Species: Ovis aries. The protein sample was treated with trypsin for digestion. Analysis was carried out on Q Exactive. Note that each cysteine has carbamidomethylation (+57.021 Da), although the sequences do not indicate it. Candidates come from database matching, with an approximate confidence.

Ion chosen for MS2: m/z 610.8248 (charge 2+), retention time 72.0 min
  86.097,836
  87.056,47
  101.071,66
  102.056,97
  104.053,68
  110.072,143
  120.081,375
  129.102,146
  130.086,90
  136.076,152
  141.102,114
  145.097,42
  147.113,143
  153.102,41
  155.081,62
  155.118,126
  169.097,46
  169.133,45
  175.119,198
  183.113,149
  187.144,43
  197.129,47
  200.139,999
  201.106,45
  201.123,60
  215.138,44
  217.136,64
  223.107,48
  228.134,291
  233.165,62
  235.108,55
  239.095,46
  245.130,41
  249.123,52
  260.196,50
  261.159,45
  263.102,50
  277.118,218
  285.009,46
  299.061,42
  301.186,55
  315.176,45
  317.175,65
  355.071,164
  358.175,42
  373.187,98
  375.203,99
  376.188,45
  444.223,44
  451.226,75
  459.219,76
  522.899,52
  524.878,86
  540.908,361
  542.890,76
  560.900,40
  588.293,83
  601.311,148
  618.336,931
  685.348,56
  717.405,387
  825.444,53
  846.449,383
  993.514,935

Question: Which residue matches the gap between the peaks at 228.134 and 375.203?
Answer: The gap amounts to 147.069; the matching residue is phenylalanine (F) at residue mass 147.068.

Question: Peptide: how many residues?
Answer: 10 amino acid residues.

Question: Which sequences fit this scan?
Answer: NIFEVPFQAR 0.99

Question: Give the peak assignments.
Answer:
175.119 y1
618.336 y5
717.405 y6
846.449 y7
993.514 y8
228.134 b2
375.203 b3
601.311 y5-NH3
358.175 b3-NH3
87.056 a1
200.139 a2
169.133 internal-VP-CO
197.129 internal-VP
217.136 internal-PF-CO
233.165 internal-IF-CO
245.130 internal-PF
249.123 internal-FE-CO
261.159 internal-IF
277.118 internal-FE
373.187 internal-PFQ
376.188 internal-FEV
444.223 internal-PFQA
86.097 L/I immonium
101.071 Q immonium
102.056 E immonium
120.081 F immonium

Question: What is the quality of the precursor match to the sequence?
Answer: We calculate m/z 610.8248, so the error is +0.1 ppm.

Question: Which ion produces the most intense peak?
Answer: Assignment for m/z 200.139: a2, i.e. the first 2 residues (NI), charge 1+, minus CO.

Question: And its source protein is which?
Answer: Hyaluronan and proteoglycan link protein 3 (JEQ12_007709, A0A835ZXX5), residues 399 to 408 (other genes whose proteins hold it: 1).

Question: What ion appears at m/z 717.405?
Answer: m/z 717.405 is assigned as y6, that is, the last 6 residues (VPFQAR), charge 1+.